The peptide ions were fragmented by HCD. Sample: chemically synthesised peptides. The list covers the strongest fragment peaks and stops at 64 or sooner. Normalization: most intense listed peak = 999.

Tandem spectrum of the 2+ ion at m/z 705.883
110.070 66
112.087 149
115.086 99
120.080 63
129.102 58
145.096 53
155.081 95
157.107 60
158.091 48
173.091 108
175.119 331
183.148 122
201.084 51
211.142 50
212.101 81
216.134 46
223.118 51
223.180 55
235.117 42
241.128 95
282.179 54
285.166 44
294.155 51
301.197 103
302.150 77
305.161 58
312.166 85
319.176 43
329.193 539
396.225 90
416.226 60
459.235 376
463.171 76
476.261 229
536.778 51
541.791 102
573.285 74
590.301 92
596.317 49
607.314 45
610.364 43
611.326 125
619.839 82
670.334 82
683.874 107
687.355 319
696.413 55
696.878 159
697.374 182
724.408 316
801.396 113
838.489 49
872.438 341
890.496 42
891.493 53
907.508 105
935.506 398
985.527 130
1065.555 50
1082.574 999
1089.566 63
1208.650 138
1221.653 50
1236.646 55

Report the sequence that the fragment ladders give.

The precursor ion at m/z 705.883 carries charge 2+, so its neutral mass is 1409.751 Da.

The y series goes from the C-terminus, and its starting value is water plus a proton (19.018):
y1 175.119: +156.101 = R
y 476.261: +301.142 = a gap of unknown composition
y 590.301: +114.040 = N
y 687.355: +97.054 = P
y 801.396: +114.041 = N
y 872.438: +71.042 = A
y 985.527: +113.089 = L/I
y 1082.574: +97.047 = P
Intact peptide (MH+) less the final y ion: 328.18 = a gap of unknown composition

b ladder, read from the N-terminal end, beginning with a proton (1.007):
b2 173.091: +172.084 = a gap, perhaps A + T
b3 329.193: +156.102 = R
b 610.364: +281.171 = a gap of unknown composition
b 724.408: +114.044 = N
b 935.506: +211.098 = a gap, perhaps N + P
b 1089.566: +154.060 = a gap, perhaps G + P
b 1236.646: +147.080 = F
MH+ less water exceeds the last b ion by 156.10, corresponding to R

These singly charged ions give only part of the sequence: [172.084]RPLANPN[154.060]FR. Read L as L or I.

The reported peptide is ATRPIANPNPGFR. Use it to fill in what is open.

172.084 = AT (calculated 172.085)
154.060 = PG (calculated 154.074)
The peptide's calculated mass is 1409.753 Da.

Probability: 99%
What each peak is: imm R-NH3 at 112.087, imm F at 120.080, a2 at 145.096, b2-H2O at 155.081, y1-H2O at 157.107, y1-NH3 at 158.091, b2 at 173.091, y1 at 175.119, int. PI-CO at 183.148, int. PI at 211.142, int. NP at 212.101, int. PIA at 282.179, a3 at 301.197, int. PGF at 302.150, y2-NH3 at 305.161, b3-NH3 at 312.166, b3 at 329.193, int. PIAN at 396.225, y4-NH3 at 459.235, y4 at 476.261, b11-NH3²⁺ at 536.778, y10²⁺ at 541.791, y5-NH3 at 573.285, y5 at 590.301, int. PIANPN at 607.314, b6 at 610.364, y11-NH3²⁺ at 611.326, y11²⁺ at 619.839, y6-NH3 at 670.334, y6 at 687.355, a7 at 696.413, prec-H2O²⁺ at 696.878, prec-NH3²⁺ at 697.374, b7 at 724.408, y7 at 801.396, y8 at 872.438, a9 at 907.508, b9 at 935.506, y9 at 985.527, y10-NH3 at 1065.555, y10 at 1082.574, b11 at 1089.566, a12 at 1208.650, y11-NH3 at 1221.653, b12 at 1236.646